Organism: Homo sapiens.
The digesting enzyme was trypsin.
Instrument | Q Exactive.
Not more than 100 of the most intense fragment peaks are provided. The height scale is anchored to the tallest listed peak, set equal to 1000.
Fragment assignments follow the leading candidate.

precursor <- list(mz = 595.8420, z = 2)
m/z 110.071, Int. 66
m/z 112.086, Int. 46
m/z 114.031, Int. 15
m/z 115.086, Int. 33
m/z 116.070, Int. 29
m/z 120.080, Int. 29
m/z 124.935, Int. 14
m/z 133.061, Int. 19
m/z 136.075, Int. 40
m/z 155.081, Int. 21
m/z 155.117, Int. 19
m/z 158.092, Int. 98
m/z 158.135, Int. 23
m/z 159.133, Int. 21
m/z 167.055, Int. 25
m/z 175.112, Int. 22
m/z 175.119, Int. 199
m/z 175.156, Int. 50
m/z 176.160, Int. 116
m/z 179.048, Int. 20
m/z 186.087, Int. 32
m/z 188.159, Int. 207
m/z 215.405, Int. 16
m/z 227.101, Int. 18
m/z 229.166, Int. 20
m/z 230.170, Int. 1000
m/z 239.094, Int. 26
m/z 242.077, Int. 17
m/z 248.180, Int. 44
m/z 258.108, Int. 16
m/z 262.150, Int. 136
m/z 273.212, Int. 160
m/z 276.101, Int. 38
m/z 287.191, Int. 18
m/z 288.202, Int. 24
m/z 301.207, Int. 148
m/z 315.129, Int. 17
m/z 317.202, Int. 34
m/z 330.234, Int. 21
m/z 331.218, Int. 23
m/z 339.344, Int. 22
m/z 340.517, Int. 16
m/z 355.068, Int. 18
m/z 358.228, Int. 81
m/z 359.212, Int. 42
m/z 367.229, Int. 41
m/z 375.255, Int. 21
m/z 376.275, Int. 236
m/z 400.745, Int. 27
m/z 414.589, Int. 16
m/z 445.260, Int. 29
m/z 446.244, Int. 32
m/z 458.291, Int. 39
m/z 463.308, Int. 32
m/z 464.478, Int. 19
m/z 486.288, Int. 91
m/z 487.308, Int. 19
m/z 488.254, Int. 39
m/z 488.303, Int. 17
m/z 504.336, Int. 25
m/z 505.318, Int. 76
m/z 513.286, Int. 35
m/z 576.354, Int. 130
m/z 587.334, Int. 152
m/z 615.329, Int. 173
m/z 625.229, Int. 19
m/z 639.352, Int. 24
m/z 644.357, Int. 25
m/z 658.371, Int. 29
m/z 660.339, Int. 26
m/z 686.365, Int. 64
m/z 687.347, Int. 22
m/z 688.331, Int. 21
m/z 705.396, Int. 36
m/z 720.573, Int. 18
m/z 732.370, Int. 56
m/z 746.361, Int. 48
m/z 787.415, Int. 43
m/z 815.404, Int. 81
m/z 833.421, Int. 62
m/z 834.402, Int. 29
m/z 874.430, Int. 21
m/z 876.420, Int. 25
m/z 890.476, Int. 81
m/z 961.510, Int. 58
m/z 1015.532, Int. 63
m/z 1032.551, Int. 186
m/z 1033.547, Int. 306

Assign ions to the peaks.
y1 +K[+229.1629]	376.275
y2 +E	505.318
y3 +A	576.354
y4 +E	705.396
y6 +GQ	890.476
b1 +[+229.1629]-A	301.207
b2 +G	358.228
b3 +Q	486.288
b4 +E	615.329
b5 +A	686.365
b6 +E	815.404
y2-H2O	487.308
a1	273.212
a2	330.234
a3	458.291
a5	658.371
a6	787.415
precursor-NH3^2	587.334
GQE internal	315.129
whole tag	230.170

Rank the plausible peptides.
#1 [+229.1629]-AGQEAEK[+229.1629]	98%

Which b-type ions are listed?
b1, b2, b3, b4, b5 and b6.

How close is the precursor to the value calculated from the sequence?
Expected m/z 595.8427; deviation -1.2 ppm.

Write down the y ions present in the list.
y1, y2, y3, y4 and y6.

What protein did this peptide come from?
Cyclin-dependent kinase 13 (CDK13, Q14004), residues 111 to 117.